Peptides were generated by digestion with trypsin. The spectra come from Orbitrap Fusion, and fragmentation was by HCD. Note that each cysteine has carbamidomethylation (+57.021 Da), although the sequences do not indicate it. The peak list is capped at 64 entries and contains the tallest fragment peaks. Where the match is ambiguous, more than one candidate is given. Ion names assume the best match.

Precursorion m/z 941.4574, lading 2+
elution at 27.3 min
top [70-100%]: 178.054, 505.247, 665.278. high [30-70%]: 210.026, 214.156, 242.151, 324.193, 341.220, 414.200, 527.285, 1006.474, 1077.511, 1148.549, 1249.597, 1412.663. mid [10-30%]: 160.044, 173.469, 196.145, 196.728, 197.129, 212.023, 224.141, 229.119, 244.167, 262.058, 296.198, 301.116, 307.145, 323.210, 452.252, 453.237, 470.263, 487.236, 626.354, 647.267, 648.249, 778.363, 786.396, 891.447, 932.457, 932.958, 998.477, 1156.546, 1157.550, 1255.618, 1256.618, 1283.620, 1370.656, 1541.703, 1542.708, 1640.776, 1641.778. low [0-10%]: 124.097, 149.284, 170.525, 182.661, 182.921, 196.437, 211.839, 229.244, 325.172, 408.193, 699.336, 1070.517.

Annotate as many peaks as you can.
307.145 = y2 +CK | 408.193 = y3 +T | 505.247 = y4 +P | 665.278 = y5 +C | 778.363 = y6 +I | 891.447 = y7 +L | 1006.474 = y8 +D | 1077.511 = y9 +A | 1148.549 = y10 +A | 1249.597 = y11 +T | 1412.663 = y12 +Y | 1541.703 = y13 +E | 1640.776 = y14 +V | 242.151 = b2 +QL | 341.220 = b3 +V | 470.263 = b4 +E | 487.236 = y4-H2O | 647.267 = y5-H2O | 648.249 = y5-NH3 | 224.141 = b2-H2O | 323.210 = b3-H2O | 324.193 = b3-NH3 | 452.252 = b4-H2O | 453.237 = b4-NH3 | 214.156 = a2 | 932.457 = prec-H2O²⁺ | 932.958 = prec-NH3²⁺ | 229.119 = VE internal | 1542.708 = y13 iso1 | 1641.778 = y14 iso1

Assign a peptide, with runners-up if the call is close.
QLVEYTAADLICPTCK
Match probability: 99%

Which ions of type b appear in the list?
b2, b3 and b4.

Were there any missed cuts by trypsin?
Missed sites: 0.